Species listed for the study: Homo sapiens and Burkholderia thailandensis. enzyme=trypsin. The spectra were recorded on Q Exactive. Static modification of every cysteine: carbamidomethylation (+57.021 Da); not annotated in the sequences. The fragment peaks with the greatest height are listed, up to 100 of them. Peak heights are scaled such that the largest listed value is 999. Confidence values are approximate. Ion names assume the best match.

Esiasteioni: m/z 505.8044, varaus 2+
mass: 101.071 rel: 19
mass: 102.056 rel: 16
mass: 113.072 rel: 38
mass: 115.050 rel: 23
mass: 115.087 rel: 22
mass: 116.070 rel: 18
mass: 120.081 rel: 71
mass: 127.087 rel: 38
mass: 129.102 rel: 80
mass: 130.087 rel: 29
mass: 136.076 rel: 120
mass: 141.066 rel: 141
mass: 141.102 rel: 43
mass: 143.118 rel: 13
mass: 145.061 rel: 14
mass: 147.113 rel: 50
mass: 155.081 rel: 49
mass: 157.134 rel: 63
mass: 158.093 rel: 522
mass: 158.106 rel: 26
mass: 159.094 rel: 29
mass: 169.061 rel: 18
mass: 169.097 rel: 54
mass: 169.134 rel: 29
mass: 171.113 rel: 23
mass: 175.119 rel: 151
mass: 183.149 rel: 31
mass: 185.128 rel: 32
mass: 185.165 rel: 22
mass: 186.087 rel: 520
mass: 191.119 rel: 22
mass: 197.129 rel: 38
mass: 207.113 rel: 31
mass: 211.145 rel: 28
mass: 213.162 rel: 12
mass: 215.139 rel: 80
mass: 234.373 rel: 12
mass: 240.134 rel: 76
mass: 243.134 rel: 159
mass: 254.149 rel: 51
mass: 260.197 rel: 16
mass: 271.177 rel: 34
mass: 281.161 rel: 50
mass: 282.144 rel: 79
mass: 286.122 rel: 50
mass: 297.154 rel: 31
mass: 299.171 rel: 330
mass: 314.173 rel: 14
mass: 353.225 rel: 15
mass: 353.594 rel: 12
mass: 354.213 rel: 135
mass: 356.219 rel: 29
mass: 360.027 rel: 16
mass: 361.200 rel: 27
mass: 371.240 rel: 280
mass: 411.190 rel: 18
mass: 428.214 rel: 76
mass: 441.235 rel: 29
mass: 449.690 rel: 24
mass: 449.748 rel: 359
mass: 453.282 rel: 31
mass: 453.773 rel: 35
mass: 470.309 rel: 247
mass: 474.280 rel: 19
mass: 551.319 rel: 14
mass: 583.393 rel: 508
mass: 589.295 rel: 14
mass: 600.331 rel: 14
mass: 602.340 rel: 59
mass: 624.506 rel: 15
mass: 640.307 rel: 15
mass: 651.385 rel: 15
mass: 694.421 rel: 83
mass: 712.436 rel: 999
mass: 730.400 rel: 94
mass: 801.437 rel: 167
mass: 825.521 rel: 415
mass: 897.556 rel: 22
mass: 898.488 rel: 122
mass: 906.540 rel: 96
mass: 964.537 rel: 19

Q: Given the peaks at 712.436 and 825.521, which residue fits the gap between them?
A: That is a gap of 113.085, so it matches leucine or isoleucine (L/I) (residue mass 113.084).

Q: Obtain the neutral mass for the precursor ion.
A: By the relation M = (m/z − 1.00728) × 2, M is 1009.594 Da.

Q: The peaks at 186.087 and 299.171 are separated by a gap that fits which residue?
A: The gap amounts to 113.084; the matching residue is leucine or isoleucine (L/I) at residue mass 113.084.

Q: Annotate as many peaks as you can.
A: imm E 102.056, internal-AI-CO 157.134, a2 158.093, b2-NH3 169.061, internal-VP-CO 169.134, y1 175.119, internal-AI 185.128, internal-IV-CO 185.165, b2 186.087, internal-VP 197.129, internal-IV 213.162, internal-IE-CO 215.139, internal-IE 243.134, a3 271.177, b3-H2O 281.161, b3-NH3 282.144, b3 299.171, internal-AIE 314.173, y3-NH3 354.213, internal-IEI 356.219, y3 371.240, b4-NH3 411.190, b4 428.214, y4-NH3 453.282, y4 470.309, y5 583.393, y6-H2O 694.421, y6 712.436, y7 825.521

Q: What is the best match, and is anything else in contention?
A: NAIEIVPVR, probability 99%

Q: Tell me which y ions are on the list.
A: y1, y3, y4, y5, y6 and y7.

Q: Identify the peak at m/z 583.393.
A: The ion y5 accounts for m/z 583.393: the last 5 residues (IVPVR), charge 1+.

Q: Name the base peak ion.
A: m/z 712.436, ion y6, the last 6 residues (EIVPVR), charge 1+.

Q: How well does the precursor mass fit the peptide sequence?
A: Calc. m/z 505.8033, error +2.2 ppm.